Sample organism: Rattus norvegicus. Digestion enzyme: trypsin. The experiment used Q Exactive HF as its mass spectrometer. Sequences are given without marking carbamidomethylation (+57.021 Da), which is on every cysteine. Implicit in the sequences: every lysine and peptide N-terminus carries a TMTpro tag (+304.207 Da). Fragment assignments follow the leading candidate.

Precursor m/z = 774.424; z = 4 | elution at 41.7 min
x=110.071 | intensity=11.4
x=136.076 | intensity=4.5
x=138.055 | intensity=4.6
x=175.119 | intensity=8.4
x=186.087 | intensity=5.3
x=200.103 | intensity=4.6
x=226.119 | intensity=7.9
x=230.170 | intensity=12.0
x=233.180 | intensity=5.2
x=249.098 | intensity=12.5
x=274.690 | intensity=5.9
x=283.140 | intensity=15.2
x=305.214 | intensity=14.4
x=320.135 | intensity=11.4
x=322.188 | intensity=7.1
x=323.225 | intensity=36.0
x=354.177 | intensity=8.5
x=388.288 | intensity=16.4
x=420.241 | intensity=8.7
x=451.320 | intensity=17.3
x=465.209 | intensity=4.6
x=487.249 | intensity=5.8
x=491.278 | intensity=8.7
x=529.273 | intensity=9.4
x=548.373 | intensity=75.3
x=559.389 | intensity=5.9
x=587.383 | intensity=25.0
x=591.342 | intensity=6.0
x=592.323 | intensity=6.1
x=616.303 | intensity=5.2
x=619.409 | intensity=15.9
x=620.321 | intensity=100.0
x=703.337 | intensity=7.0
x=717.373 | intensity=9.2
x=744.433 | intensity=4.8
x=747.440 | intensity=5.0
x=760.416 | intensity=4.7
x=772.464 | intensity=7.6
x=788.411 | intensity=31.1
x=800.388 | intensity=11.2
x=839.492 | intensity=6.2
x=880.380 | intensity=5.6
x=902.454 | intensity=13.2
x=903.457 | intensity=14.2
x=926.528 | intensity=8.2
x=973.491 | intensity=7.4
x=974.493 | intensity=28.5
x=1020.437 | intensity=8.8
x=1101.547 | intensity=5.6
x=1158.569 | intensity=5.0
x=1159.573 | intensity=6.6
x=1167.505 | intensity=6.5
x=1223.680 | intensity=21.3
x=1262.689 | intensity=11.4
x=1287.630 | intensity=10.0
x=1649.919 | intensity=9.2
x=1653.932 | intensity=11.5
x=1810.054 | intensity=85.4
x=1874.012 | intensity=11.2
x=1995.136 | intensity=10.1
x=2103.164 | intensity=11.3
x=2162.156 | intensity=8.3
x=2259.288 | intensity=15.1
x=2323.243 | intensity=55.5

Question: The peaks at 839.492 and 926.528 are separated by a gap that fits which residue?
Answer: The match is serine (S): gap 87.036, residue mass 87.032.

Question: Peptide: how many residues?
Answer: Its length is 22 residues.

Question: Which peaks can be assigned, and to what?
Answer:
m/z 451.320: y1 +K
m/z 548.373: y2 +P
m/z 274.690: y2^2+
m/z 619.409: y3 +A
m/z 839.492: y5 +GY
m/z 926.528: y6 +S
m/z 420.241: b1 +D
m/z 491.278: b2 +A
m/z 620.321: b3 +E
m/z 717.373: b4 +P
m/z 788.411: b5 +A
m/z 902.454: b6 +N
m/z 973.491: b7 +A
m/z 1101.547: b8 +Q
m/z 1158.569: b9 +G
m/z 592.323: a3
m/z 760.416: a5
m/z 283.140: internal PAN
m/z 354.177: internal PANA
m/z 587.383: internal PGK
m/z 136.076: Imm-Y
m/z 305.214: cleaved tag
m/z 903.457: b6 isotope
m/z 1159.573: b9 isotope

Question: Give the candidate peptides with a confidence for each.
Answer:
1. DAEPANAQGQPGKPQASGYAPK (99%)

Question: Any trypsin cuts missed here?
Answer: None present.

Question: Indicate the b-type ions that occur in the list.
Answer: b1, b2, b3, b4, b5, b6, b7, b8 and b9.

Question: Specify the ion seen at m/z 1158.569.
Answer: m/z 1158.569 corresponds to b9, i.e. the first 9 residues (DAEPANAQG), charge 1+.

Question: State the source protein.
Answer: Adenomatous polyposis coli protein (Apc, P70478), residues 1988 to 2009.